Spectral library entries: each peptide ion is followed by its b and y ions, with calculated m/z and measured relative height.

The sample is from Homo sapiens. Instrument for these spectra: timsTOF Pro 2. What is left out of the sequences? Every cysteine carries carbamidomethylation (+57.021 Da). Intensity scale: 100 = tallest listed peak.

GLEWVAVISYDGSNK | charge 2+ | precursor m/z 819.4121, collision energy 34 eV
300.155 (57)(b3) 405.209 (52)(y4)
486.235 (17)(b4) 520.236 (53)(y5)
585.303 (85)(b5) 656.340 (38)(b6)
683.299 (52)(y6) 755.409 (57)(b7)
770.332 (100)(y7) 868.493 (21)(b8)
883.416 (52)(y8) 955.525 (55)(b9)
982.484 (79)(y9) 1053.521 (89)(y10)
1152.589 (64)(y11) 1338.669 (46)(y12)

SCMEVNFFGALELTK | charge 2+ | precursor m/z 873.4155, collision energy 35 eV
248.070 (44)(b2) 361.245 (58)(y3)
379.110 (53)(b3) 490.287 (31)(y4)
508.153 (44)(b4) 603.371 (44)(y5)
607.221 (48)(b5) 674.408 (55)(y6)
721.264 (31)(b6) 731.430 (46)(y7)
868.333 (31)(b7) 878.498 (32)(y8)
1025.567 (100)(y9) 1072.423 (56)(b9)
1139.609 (56)(y10) 1143.460 (45)(b10)
1238.678 (29)(y11) 1256.544 (26)(b11)
1367.721 (43)(y12) 1385.586 (36)(b12)
1498.671 (44)(b13) 1498.761 (27)(y13)

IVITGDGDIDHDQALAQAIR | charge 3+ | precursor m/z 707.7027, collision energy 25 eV
213.160 (55)(b2) 326.244 (65)(b3)
427.292 (8)(b4) 558.336 (31)(y5)
619.318 (44)(y11(2+)) 671.420 (29)(y6)
742.457 (2)(y7) 771.388 (32)(b8)
819.398 (26)(y15(2+)) 847.908 (25)(y16(2+))
898.432 (100)(y17(2+)) 954.974 (47)(y18(2+))
1122.601 (21)(y10)

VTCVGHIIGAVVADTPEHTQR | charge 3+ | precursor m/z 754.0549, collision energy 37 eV
384.193 (99)(y6(2+)) 384.197 (57)(b7(2+))
434.717 (54)(y7(2+)) 460.222 (52)(b4)
492.231 (18)(y8(2+)) 504.768 (44)(b10(2+))
527.749 (43)(y9(2+)) 541.284 (66)(y4)
554.303 (100)(b11(2+)) 577.283 (42)(y10(2+))
603.837 (68)(b12(2+)) 639.355 (38)(b13(2+))
654.303 (15)(b6) 670.327 (41)(y5)
696.869 (54)(b14(2+)) 747.389 (49)(y14(2+))
747.393 (29)(b15(2+)) 767.379 (35)(y6)
767.387 (27)(b7) 868.427 (31)(y7)
872.460 (69)(y16(2+)) 880.471 (12)(b8)
900.971 (74)(y17(2+)) 937.492 (11)(b9)
950.505 (49)(y18(2+)) 983.454 (11)(y8)
1008.530 (22)(b10) 1030.521 (32)(y19(2+))
1054.491 (36)(y9) 1107.598 (28)(b11)
1153.560 (87)(y10) 1206.666 (31)(b12)
1493.771 (26)(y14)